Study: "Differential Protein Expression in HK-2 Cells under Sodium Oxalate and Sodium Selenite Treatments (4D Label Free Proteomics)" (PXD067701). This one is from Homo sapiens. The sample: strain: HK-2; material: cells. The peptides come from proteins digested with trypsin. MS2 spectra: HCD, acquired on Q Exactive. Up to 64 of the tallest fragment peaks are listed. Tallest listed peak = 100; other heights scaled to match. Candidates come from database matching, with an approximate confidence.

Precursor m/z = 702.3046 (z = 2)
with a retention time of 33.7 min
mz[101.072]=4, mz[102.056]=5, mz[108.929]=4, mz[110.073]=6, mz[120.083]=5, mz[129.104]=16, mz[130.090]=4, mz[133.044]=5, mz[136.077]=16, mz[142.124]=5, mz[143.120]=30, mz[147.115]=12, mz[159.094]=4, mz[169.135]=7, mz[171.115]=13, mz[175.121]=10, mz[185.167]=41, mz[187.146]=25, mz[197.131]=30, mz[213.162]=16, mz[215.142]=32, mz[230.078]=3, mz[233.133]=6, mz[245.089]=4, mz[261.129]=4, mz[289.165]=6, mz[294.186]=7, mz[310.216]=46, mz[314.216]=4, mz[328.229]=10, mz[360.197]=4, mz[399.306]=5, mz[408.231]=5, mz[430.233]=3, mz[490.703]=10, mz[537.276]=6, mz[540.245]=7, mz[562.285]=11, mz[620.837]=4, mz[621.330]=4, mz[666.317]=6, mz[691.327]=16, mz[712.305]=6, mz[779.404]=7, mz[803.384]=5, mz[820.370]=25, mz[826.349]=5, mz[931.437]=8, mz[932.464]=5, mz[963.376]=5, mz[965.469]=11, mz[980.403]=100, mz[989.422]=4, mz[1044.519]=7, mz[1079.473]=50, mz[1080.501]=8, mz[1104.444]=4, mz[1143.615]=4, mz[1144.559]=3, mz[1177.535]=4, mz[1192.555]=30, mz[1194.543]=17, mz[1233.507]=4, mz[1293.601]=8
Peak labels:
147.12: y1 +K
294.19: y2 +F
540.25: y4 +MD
712.31: y6 +GD
826.35: y7 +N
989.42: y8 +Y
1104.44: y9 +D
1233.51: y10 +E
171.12: b2 +GI
129.10: y1-H2O
130.09: y1-NH3
143.12: a2
102.06: Imm-E
120.08: Imm-F
136.08: Imm-Y
Peptide matches:
1. GIEDYNGDMDFK, fairly confident, 90%
Modified residues: none; Chemical formula: C60H86N14O23S; Monoisotopic mass: 1402.5711 Da; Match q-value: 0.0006; Peptide ends: one end was not made by the enzyme; Order taken from the database: G1-I2, G7-D8, M9-D10